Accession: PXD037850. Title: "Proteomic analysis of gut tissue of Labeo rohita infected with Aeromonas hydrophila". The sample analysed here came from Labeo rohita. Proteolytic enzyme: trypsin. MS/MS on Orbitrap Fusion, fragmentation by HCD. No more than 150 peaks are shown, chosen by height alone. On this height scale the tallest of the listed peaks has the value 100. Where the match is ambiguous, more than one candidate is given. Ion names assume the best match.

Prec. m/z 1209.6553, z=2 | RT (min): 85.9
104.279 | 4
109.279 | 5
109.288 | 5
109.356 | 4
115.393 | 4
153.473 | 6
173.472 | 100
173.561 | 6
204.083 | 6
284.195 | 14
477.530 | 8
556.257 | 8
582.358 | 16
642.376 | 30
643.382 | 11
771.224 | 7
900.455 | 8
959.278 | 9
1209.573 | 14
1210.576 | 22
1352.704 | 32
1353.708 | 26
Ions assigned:
642.376  y6+
900.455  y8+ +EE
1352.704  y12+
284.195  b3+ +VAL
582.358  b6+ +INA
643.382  y6+ isotope
1353.708  y12+ isotope
Suggested sequence: VALINAVQQEPEILEEPVVAEK
P(correct): 0.60